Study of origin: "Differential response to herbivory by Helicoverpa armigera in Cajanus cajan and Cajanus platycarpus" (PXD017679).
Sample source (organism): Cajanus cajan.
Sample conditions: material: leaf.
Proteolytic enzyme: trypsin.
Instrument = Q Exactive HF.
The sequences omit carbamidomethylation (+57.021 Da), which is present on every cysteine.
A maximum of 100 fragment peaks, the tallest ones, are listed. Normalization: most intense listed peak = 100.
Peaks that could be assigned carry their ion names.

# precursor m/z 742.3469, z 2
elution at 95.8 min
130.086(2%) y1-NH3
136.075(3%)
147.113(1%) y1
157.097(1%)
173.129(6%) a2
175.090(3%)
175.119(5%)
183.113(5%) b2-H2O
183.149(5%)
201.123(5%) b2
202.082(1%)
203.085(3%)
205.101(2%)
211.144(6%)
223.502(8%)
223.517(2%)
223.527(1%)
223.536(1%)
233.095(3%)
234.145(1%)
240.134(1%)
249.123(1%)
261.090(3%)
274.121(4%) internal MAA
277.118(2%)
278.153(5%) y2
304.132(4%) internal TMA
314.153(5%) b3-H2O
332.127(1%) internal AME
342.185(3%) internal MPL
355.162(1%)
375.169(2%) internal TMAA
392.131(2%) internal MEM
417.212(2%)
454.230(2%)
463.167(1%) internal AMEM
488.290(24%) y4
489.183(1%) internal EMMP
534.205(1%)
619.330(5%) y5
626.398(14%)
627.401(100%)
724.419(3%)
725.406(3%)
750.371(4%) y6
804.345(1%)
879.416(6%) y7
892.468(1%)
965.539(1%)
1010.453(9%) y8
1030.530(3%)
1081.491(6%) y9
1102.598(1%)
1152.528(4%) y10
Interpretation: VTMAAMEMMPLMK (very high, 99%)
Mods: none
Molecular formula: C62H110N14O17S5
Calculated monoisotopic mass: 1482.6777 Da
Mass error: +1.0 ppm
Matched intensity: 36%
Bonds covered: 10 of 12
Protein match: Allene oxide synthase (KK1_042743, A0A151R0R1)
Residues: 364-376
Order not fixed by the main ion series: V1-T2, P10-L11